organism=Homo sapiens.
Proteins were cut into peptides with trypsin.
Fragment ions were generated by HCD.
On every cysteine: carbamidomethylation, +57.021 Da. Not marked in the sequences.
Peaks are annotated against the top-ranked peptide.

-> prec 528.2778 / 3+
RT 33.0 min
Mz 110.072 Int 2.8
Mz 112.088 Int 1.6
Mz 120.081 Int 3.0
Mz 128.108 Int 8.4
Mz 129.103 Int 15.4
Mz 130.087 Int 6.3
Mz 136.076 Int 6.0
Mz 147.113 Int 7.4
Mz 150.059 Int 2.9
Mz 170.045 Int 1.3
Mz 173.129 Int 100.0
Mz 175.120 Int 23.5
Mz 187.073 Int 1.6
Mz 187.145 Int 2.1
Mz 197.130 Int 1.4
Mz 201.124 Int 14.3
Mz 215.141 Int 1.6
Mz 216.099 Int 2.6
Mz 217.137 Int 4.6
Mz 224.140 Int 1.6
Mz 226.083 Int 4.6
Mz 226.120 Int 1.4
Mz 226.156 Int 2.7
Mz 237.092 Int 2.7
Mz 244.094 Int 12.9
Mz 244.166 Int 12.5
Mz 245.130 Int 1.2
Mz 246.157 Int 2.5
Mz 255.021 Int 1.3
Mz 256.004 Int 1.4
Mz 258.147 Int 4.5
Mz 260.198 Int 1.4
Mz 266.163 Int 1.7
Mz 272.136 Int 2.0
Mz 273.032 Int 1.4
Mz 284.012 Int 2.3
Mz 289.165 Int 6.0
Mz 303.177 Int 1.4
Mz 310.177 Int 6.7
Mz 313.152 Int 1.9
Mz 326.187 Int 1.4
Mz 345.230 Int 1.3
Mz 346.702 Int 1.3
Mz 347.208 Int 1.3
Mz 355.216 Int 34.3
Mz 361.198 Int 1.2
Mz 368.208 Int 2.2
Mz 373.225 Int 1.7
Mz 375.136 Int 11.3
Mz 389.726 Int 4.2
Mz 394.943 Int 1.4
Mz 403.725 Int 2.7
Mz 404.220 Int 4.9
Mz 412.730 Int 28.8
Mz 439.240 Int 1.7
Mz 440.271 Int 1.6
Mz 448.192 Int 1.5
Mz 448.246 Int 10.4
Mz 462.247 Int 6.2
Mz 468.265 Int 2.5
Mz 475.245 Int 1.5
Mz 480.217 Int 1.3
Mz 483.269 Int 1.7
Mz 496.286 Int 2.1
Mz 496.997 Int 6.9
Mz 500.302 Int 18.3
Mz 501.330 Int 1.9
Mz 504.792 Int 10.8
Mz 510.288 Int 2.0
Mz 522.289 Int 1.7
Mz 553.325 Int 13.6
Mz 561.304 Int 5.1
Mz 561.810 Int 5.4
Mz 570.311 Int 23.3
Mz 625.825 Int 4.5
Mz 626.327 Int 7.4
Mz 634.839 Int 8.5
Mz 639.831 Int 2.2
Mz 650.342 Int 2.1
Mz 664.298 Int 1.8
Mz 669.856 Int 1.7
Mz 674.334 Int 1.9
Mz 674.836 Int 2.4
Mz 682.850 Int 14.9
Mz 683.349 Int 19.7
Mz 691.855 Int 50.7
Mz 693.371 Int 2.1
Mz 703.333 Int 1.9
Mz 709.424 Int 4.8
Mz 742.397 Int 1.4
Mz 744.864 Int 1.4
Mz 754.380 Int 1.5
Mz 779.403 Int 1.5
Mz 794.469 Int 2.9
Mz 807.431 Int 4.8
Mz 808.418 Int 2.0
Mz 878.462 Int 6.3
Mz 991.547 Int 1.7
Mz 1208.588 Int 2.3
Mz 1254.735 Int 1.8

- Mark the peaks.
  y(1) (175.120); y(2) (303.177); y(4) (553.325); y(5) (709.424); y(5)++ (355.216); y(6)++ (412.730); y(7)++ (448.246); y(8)++ (504.792); y(9)++ (570.311); y(10)++ (634.839); y(11)++ (691.855); b(2) (201.124); y(5)-NH3++ (346.702); y(6)-NH3 (807.431); y(6)-H2O++ (403.725); y(6)-NH3++ (404.220); y(7)-NH3 (878.462); y(7)-H2O++ (439.240); y(8)-NH3 (991.547); y(9)-H2O++ (561.304); y(10)-H2O++ (625.825); y(11)-H2O++ (682.850); a(2) (173.129); internal-AD (187.073); internal-NE-CO (216.099); internal-NE-H2O (226.083); internal-NE (244.094); internal-DR (272.136); internal-NEM (375.136); Imm-H (110.072); Imm-R-NH3 (112.088); y(9)-H2O++ isotope (561.810); y(11)-H2O++ isotope (683.349)

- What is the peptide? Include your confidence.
  SINEMLADRHLQR - 99%

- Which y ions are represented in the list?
  y1, y2, y4, y5, y6, y7, y8, y9, y10 and y11.

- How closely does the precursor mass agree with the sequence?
  Computed m/z 528.2755, giving +4.4 ppm error.